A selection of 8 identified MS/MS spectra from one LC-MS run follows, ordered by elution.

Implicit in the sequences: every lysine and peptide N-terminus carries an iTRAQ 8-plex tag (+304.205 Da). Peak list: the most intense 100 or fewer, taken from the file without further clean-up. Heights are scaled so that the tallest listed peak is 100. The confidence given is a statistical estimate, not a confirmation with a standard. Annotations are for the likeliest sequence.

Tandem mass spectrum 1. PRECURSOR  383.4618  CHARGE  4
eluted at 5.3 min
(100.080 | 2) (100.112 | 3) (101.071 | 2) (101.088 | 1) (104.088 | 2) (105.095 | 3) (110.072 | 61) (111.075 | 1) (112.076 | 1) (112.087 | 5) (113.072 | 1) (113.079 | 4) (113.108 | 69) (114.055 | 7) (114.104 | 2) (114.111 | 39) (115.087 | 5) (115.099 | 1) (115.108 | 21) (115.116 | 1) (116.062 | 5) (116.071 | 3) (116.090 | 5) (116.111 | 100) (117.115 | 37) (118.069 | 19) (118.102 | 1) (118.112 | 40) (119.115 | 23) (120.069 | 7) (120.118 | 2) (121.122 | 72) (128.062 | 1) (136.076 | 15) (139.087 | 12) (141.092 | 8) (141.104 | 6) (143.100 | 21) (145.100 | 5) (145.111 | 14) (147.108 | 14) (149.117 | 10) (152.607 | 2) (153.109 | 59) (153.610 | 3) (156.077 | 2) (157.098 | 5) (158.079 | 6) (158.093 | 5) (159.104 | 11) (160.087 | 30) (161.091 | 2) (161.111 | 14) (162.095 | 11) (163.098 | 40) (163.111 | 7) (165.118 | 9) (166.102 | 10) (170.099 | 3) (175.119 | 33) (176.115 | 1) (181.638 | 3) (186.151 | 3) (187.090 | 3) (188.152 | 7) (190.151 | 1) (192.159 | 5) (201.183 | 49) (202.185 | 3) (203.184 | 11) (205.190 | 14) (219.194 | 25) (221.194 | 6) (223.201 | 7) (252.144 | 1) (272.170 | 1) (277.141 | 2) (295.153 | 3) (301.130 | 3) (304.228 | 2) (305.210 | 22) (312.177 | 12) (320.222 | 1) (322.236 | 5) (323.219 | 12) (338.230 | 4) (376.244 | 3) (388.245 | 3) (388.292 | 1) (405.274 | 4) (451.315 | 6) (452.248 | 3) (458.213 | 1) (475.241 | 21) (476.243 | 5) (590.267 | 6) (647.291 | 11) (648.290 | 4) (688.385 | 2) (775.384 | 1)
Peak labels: y1 at 175.119, y2 at 312.177, y3 at 475.241, y4 at 590.267, y5 at 647.291, b1 at 452.248, y1-NH3 at 158.093, y2-NH3 at 295.153, y3-NH3 at 458.213, imm H at 110.072, imm R-NH3 at 112.087, imm Y at 136.076, whole tag at 305.210, reporter ion at 113.108, reporter ion at 114.104, reporter ion at 114.111, reporter ion at 115.108, reporter ion at 115.116, reporter ion at 116.111, reporter ion at 117.115, reporter ion at 118.102, reporter ion at 118.112, reporter ion at 119.115, reporter ion at 120.118, reporter ion at 121.122, imm H isotope at 111.075, y3 isotope at 476.243, y5 isotope at 648.290
Suggested sequence: M(+15.99)KGDYHR, high
Elemental formula: C52[13C]14H107N19[15N]2O18S

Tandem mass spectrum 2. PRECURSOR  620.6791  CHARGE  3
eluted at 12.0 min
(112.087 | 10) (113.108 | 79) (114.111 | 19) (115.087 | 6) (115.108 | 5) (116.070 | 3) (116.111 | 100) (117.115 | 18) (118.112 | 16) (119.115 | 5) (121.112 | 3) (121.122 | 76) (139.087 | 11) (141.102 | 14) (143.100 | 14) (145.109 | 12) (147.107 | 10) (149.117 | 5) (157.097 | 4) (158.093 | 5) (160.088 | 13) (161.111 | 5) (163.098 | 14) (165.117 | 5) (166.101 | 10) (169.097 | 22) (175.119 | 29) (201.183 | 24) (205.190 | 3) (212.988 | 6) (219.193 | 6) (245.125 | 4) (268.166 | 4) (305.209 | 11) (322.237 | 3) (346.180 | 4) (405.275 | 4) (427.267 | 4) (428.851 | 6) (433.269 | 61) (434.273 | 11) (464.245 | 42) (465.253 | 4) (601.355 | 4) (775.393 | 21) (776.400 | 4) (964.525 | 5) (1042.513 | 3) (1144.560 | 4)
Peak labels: y1 at 175.119, y4 at 464.245, y7 at 775.393, b1 at 433.269, b3 at 601.355, y1-NH3 at 158.093, y2-NH3 at 245.125, y10-NH3 at 1042.513, a1 at 405.275, int PA-CO at 141.102, int PA at 169.097, int PAV at 268.166, imm R-NH3 at 112.087, whole tag at 305.209, reporter ion at 113.108, reporter ion at 114.111, reporter ion at 115.108, reporter ion at 116.111, reporter ion at 117.115, reporter ion at 118.112, reporter ion at 119.115, reporter ion at 121.112, reporter ion at 121.122, b1 isotope at 434.273, y7 isotope at 776.400
Suggested sequence: QPAVTAGRPVDTTSR, fairly high
Elemental formula: C71[13C]7H134N25[15N]O26

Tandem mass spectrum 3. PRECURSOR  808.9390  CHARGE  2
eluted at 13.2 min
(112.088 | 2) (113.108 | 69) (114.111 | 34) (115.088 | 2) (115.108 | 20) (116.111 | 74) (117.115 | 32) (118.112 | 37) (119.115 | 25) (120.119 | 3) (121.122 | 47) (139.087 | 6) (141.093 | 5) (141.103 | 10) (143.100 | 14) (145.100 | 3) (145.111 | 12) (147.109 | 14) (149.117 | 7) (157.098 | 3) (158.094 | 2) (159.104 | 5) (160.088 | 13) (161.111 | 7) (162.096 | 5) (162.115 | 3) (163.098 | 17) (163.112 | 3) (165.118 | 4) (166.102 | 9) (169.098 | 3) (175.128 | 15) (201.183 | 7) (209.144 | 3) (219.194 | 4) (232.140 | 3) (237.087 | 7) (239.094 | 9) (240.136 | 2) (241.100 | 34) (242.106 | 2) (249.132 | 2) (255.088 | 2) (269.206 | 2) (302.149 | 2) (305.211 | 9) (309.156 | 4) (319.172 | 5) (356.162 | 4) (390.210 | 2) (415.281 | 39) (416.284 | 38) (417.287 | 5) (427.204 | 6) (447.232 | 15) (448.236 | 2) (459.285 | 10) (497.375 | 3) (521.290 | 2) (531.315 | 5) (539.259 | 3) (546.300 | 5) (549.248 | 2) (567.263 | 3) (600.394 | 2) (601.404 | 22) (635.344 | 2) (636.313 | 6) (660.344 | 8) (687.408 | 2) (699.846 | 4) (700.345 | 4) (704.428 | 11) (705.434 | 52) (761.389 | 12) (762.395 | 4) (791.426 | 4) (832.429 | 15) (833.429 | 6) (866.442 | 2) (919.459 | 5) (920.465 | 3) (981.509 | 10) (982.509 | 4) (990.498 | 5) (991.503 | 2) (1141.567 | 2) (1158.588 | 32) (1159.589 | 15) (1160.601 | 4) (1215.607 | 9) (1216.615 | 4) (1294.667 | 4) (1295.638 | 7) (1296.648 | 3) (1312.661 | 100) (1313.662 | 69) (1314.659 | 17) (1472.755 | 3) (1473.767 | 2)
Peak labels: y2 at 232.140, y3 at 319.172, y4 at 390.210, y5 at 447.232, y6 at 546.300, y7 at 660.344, y8 at 761.389, y9 at 832.429, y10 at 919.459, y11 at 990.498, y13 at 1158.588, y14 at 1215.607, b2 at 459.285, y1-NH3 at 158.094, y3-NH3 at 302.149, y13-NH3 at 1141.567, imm R-NH3 at 112.088, whole tag at 305.211, reporter ion at 113.108, reporter ion at 114.111, reporter ion at 115.108, reporter ion at 116.111, reporter ion at 117.115, reporter ion at 118.112, reporter ion at 119.115, reporter ion at 120.119, reporter ion at 121.122, y5 isotope at 448.236, y8 isotope at 762.395, y9 isotope at 833.429, y10 isotope at 920.465, y11 isotope at 991.503, y13 isotope at 1159.589, y13 2nd isotope at 1160.601, y14 isotope at 1216.615
Suggested sequence: PGPAASATNVGASGR, high
Elemental formula: C60[13C]7H113N22[15N]O23

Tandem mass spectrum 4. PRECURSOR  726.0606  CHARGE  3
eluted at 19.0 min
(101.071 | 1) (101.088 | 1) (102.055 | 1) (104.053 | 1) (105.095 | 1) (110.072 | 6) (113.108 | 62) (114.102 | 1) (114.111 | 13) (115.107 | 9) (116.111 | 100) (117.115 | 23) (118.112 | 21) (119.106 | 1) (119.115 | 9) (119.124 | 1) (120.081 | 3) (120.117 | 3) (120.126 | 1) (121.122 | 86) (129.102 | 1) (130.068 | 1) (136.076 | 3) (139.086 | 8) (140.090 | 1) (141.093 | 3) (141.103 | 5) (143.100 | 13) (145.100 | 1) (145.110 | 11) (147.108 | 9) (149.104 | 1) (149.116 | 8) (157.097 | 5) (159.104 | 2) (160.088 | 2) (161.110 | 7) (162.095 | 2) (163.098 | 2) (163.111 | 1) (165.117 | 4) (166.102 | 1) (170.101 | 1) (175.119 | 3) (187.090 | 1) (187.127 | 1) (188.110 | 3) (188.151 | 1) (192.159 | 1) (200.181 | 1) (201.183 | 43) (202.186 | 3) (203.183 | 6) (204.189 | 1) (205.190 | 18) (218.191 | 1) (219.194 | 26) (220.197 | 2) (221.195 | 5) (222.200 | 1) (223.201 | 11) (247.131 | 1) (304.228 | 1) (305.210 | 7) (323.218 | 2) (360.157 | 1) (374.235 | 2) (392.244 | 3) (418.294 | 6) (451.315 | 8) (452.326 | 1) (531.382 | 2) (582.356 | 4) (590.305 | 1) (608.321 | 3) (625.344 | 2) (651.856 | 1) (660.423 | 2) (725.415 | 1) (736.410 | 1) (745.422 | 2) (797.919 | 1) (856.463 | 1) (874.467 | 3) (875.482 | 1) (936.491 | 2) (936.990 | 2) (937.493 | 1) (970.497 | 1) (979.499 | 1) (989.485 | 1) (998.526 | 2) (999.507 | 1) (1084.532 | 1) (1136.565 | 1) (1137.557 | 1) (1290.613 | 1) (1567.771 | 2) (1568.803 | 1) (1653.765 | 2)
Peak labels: y1 at 451.315, y2 at 582.356, y3 at 745.422, y4 at 874.467, y5 at 989.485, y6 at 1136.565, b1 at 392.244, b3 at 608.321, b6^2 at 651.856, b8^2 at 797.919, y4-H2O at 856.463, b3-H2O at 590.305, imm E at 102.055, imm M at 104.053, imm Y at 136.076, whole tag at 305.210, reporter ion at 113.108, reporter ion at 114.102, reporter ion at 114.111, reporter ion at 115.107, reporter ion at 116.111, reporter ion at 117.115, reporter ion at 118.112, reporter ion at 119.106, reporter ion at 119.115, reporter ion at 120.117, reporter ion at 121.122
Suggested sequence: SSEKFDEYMK, fairly high
Elemental formula: C76[13C]21H154N21[15N]3O29S

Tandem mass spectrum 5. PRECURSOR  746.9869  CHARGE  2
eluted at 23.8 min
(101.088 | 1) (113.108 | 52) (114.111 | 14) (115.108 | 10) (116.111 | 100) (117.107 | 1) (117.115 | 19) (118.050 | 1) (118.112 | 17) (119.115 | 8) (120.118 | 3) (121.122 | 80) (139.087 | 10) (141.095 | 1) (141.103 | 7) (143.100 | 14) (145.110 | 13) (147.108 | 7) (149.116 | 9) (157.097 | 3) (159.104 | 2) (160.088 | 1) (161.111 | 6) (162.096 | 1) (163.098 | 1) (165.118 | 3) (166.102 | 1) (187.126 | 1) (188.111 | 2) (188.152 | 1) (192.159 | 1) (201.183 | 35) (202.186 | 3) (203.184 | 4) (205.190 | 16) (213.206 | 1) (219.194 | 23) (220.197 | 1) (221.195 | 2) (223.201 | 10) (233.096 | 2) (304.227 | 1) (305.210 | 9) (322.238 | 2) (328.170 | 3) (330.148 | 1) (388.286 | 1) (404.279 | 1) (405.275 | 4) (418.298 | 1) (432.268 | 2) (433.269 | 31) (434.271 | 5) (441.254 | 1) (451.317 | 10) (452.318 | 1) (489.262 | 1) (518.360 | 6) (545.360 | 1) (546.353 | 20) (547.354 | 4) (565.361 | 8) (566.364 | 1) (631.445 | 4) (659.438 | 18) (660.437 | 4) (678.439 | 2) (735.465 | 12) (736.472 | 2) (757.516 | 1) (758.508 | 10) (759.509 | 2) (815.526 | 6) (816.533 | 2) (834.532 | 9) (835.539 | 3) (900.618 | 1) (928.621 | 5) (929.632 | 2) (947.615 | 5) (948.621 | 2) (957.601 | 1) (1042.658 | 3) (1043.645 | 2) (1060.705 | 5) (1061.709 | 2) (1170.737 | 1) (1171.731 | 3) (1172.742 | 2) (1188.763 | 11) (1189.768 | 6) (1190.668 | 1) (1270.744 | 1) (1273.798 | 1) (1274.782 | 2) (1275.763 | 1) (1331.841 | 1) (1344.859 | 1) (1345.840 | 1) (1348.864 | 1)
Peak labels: y1 at 451.317, y2 at 565.361, y3 at 678.439, y4 at 735.465, y5 at 834.532, y6 at 947.615, y7 at 1060.705, b1 at 433.269, b2 at 546.353, b3 at 659.438, b4 at 758.508, b5 at 815.526, b6 at 928.621, b7 at 1042.658, y3-H2O at 660.437, a1 at 405.275, a2 at 518.360, a3 at 631.445, a6 at 900.618, int VG at 157.097, whole tag at 305.210, reporter ion at 113.108, reporter ion at 114.111, reporter ion at 115.108, reporter ion at 116.111, reporter ion at 117.107, reporter ion at 117.115, reporter ion at 118.112, reporter ion at 119.115, reporter ion at 120.118, reporter ion at 121.122, b1 isotope at 434.271, y1 isotope at 452.318, b2 isotope at 547.354, y2 isotope at 566.364, y4 isotope at 736.472, b4 isotope at 759.509, b5 isotope at 816.533, y5 isotope at 835.539, b6 isotope at 929.632, y6 isotope at 948.621, y7 isotope at 1061.709
Suggested sequence: QLIVGINK, high
Elemental formula: C54[13C]14H121N17[15N]2O17

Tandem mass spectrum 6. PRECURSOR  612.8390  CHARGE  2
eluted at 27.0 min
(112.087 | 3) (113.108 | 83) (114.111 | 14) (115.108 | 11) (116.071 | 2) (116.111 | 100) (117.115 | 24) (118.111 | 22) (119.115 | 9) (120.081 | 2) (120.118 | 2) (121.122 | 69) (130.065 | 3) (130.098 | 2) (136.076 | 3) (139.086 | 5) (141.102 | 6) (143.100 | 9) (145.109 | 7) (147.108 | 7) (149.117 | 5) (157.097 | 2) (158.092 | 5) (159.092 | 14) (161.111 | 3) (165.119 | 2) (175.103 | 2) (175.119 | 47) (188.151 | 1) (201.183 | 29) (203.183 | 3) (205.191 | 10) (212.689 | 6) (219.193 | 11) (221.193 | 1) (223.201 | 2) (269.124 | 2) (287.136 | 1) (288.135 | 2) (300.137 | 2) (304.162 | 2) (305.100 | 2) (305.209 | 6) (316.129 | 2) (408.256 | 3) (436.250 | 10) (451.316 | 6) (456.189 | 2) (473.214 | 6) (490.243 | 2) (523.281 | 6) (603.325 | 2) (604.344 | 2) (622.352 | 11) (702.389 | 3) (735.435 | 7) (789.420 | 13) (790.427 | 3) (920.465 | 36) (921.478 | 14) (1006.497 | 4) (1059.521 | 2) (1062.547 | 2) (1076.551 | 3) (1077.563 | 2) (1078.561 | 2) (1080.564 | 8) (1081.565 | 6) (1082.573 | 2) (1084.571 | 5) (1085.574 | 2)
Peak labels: y1 at 175.119, y2 at 304.162, y3 at 490.243, y4 at 603.325, y5 at 702.389, y6 at 789.420, b1 at 436.250, b2 at 523.281, b3 at 622.352, b4 at 735.435, y1-NH3 at 158.092, y2-NH3 at 287.136, y3-NH3 at 473.214, b3-H2O at 604.344, a1 at 408.256, imm R-NH3 at 112.087, imm W at 159.092, whole tag at 305.209, reporter ion at 113.108, reporter ion at 114.111, reporter ion at 115.108, reporter ion at 116.111, reporter ion at 117.115, reporter ion at 118.111, reporter ion at 119.115, reporter ion at 120.118, reporter ion at 121.122, y6 isotope at 790.427
Suggested sequence: MSVIWER, high
Elemental formula: C48[13C]7H89N14[15N]O14S

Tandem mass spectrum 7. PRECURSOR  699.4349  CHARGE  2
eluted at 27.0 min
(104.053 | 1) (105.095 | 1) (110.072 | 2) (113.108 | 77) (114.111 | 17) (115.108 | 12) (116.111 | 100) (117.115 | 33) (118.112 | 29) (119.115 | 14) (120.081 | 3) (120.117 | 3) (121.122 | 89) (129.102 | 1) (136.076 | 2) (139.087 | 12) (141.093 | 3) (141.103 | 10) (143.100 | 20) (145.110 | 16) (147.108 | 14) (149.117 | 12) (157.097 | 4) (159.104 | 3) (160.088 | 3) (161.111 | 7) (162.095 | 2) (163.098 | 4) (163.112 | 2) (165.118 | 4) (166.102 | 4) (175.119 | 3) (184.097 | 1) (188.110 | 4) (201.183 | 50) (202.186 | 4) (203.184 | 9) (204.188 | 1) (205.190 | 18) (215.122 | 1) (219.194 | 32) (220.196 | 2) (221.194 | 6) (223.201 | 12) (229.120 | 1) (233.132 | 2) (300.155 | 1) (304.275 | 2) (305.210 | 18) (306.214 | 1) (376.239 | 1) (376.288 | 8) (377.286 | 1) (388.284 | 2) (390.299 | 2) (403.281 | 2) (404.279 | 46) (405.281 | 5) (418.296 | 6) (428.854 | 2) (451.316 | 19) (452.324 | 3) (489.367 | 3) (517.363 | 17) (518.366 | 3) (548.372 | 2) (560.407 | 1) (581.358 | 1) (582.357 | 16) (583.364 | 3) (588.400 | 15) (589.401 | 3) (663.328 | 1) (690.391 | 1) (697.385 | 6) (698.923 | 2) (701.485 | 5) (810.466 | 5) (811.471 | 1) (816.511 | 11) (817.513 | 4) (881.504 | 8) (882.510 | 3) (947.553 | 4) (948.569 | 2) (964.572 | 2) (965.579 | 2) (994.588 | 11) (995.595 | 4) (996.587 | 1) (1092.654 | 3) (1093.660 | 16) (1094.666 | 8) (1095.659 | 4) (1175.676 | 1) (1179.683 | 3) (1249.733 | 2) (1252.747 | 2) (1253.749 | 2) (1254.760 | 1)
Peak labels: y1 at 451.316, y2 at 582.357, y3 at 697.385, y4 at 810.466, y5 at 881.504, y6 at 994.588, b1 at 404.279, b2 at 517.363, b3 at 588.400, b4 at 701.485, b5 at 816.511, b6 at 947.553, a1 at 376.288, a2 at 489.367, a3 at 560.407, int ALD at 300.155, imm M at 104.053, whole tag at 305.210, reporter ion at 113.108, reporter ion at 114.111, reporter ion at 115.108, reporter ion at 116.111, reporter ion at 117.115, reporter ion at 118.112, reporter ion at 119.115, reporter ion at 120.117, reporter ion at 121.122, whole tag isotope at 306.214, b1 isotope at 405.281, y1 isotope at 452.324, b2 isotope at 518.366, y2 isotope at 583.364, b3 isotope at 589.401, y4 isotope at 811.471, b5 isotope at 817.513, y5 isotope at 882.510, y6 isotope at 995.595
Suggested sequence: VLALDMK, high
Elemental formula: C49[13C]14H112N14[15N]2O16S

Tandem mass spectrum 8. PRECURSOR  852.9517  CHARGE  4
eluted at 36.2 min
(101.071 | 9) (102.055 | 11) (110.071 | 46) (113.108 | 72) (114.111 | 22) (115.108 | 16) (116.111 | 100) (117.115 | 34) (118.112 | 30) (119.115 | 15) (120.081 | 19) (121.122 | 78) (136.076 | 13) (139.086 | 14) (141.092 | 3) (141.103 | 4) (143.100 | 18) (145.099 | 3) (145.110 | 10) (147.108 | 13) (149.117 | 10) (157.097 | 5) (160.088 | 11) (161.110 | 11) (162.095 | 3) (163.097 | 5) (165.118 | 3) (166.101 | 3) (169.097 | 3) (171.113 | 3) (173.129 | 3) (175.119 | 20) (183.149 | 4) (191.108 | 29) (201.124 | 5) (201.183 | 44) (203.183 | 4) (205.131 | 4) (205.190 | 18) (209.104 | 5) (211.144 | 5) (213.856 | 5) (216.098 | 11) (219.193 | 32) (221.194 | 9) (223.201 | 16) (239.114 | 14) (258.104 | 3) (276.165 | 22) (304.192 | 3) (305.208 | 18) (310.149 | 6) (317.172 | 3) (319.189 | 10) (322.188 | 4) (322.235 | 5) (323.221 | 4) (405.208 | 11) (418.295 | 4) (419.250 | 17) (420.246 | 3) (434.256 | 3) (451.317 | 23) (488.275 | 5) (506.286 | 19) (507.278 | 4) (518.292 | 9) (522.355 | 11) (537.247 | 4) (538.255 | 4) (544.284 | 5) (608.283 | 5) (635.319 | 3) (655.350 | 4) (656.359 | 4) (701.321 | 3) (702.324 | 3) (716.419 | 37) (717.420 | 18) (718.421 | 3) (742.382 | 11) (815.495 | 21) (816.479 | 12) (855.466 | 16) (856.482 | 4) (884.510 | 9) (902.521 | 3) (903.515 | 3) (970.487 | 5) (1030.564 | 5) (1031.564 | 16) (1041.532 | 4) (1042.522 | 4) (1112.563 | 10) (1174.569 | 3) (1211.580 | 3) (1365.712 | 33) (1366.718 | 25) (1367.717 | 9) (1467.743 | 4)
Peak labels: y1 at 175.119, y2 at 276.165, y3 at 405.208, y4 at 518.292, y5 at 655.350, y6 at 742.382, y7 at 855.466, y8 at 970.487, y9 at 1041.532, y10 at 1112.563, y13 at 1365.712, b1 at 419.250, b2 at 506.286, b4 at 716.419, b5 at 815.495, b6 at 902.521, b2-H2O at 488.275, b6-H2O at 884.510, int AHT at 310.149, int IAH at 322.188, imm Q at 101.071, imm E at 102.055, imm H at 110.071, imm Y at 136.076, reporter ion at 113.108, reporter ion at 114.111, reporter ion at 115.108, reporter ion at 116.111, reporter ion at 117.115, reporter ion at 118.112, reporter ion at 119.115, reporter ion at 121.122, b4 isotope at 717.420, b4 2nd isotope at 718.421, y13 isotope at 1366.718, y13 2nd isotope at 1367.717
Suggested sequence: NSPLVSQLSLYDIAHTPGVAADLSHIETR, high
Elemental formula: C143[13C]7H242N41[15N]O48

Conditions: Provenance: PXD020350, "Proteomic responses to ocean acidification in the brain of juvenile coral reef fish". The sample analysed here came from Acanthochromis polyacanthus. Sample details: material: whole brain; time: juvenile, 5 weeks old; extract: protein, tryptic peptides, SCX fractionated; mixed channels: control and elevated CO2 (short-term, long-term, inter-generational) for sensitive and tolerant parental phenotypes. Enzyme: trypsin. Instrument of acquisition: Q Exactive HF.